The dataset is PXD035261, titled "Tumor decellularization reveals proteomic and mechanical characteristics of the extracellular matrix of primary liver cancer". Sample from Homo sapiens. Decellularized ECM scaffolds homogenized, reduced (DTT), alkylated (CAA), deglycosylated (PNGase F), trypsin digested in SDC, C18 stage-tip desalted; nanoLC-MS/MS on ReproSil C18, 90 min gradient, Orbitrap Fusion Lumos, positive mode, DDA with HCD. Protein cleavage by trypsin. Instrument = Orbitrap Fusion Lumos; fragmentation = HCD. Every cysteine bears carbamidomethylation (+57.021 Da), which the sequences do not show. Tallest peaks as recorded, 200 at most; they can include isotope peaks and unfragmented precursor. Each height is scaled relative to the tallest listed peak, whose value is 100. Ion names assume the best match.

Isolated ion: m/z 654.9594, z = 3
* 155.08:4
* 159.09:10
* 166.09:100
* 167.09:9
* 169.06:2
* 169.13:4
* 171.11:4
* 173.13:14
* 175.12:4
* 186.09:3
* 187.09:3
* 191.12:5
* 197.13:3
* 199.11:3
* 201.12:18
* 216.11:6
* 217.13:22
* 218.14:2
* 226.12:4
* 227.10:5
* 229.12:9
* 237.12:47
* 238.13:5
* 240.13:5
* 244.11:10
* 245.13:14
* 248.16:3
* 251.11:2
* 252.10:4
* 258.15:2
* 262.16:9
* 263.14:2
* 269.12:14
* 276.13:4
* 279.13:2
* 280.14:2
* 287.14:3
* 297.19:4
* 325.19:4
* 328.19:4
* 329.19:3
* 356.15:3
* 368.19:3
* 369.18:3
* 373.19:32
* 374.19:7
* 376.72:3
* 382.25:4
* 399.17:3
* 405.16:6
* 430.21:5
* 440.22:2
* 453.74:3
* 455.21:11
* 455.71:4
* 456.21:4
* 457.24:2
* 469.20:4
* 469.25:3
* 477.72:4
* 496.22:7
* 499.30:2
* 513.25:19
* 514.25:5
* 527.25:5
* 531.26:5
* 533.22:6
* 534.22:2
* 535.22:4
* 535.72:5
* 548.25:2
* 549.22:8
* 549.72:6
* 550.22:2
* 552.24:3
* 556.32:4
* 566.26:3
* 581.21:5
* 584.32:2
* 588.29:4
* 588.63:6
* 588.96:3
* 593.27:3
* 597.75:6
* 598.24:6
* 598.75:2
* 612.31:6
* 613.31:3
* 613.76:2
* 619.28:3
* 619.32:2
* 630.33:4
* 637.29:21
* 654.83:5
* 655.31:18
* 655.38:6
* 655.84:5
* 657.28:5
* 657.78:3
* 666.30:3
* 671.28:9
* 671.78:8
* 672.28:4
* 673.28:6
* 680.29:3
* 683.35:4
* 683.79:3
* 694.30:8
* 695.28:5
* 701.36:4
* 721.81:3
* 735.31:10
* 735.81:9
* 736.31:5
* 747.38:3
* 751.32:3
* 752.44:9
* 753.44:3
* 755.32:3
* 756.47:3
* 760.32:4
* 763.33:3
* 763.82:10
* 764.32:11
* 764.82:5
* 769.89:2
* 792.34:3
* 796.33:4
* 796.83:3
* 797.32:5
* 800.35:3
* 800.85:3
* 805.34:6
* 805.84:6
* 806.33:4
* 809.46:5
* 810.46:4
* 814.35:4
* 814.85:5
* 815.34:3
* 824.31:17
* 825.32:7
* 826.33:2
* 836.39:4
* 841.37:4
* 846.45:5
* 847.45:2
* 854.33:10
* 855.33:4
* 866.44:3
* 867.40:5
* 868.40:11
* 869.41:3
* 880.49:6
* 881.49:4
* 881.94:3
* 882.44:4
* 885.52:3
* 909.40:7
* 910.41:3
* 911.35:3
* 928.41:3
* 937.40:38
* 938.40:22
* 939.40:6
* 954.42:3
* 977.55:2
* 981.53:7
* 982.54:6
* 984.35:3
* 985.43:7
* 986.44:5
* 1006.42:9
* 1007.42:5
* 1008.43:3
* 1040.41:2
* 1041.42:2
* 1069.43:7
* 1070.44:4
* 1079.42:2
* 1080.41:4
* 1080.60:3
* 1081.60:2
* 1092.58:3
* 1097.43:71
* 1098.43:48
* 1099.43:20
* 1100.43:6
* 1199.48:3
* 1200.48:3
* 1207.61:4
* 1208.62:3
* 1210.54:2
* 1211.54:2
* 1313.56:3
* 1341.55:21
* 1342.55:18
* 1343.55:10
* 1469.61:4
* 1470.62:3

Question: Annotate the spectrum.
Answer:
ion	m/z
int(GP)	155.08
immonium W	159.09
y1	166.09
y1 M+1	167.09
int(VA)	171.11
int(TV-CO)	173.13
int(QG)	186.09
int(TV)	201.12
a2	216.11
int(PF-CO)	217.13
int(PF-CO) M+1	218.14
y2	237.12
y2 M+1	238.13
int(GTV-H2O)	240.13
b2	244.11
int(PF)	245.13
int(GTV)	258.15
int(QGT-H2O)	269.12
int(FQ)	276.13
int(QGT)	287.14
int(PFQ)	373.19
int(PFQ) M+1	374.19
int(CPF)	405.16
int(PFQG)	430.21
b8^2+	469.20
int(PFQGT)	531.26
int(CPFQ)	533.22
int(CPFQ) M+1	534.22
b9^2+	549.22
b9^2+ M+1	549.72
b9^2+ M+2	550.22
b10^2+	597.75
b10^2+ M+1	598.24
b10^2+ M+2	598.75
int(PFQGTV)	630.33
b11^2+	671.28
b11^2+ M+1	671.78
b11^2+ M+2	672.28
b6	695.28
b12^2+	735.31
b12^2+ M+1	735.81
b12^2+ M+2	736.31
b13^2+	763.82
b13^2+ M+1	764.32
b13^2+ M+2	764.82
a7	796.33
b14-H2O^2+	805.34
b14-H2O^2+ M+1	805.84
b14-H2O^2+ M+2	806.33
b14^2+	814.35
b14^2+ M+1	814.85
b14^2+ M+2	815.34
b7	824.31
b7 M+1	825.32
b7 M+2	826.33
y8	866.44
a8	909.40
a8 M+1	910.41
b8	937.40
b8 M+1	938.40
b8 M+2	939.40
a9	1069.43
a9 M+1	1070.44
b9-H2O	1079.42
b9	1097.43
b9 M+1	1098.43
b9 M+2	1099.43
b9 M+3	1100.43
a11	1313.56
b11	1341.55
b11 M+1	1342.55
b11 M+2	1343.55
b12	1469.61
b12 M+1	1470.62

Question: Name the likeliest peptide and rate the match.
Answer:
* GWGPHCEICPFQGTVAF (firm, 99%)

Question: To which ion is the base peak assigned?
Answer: m/z: 166.09 | Ion: y1 | Description: the last residue (F), charge 1+

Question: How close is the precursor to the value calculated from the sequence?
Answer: That is an error of +0.6 ppm, since the calculated m/z is 654.9590.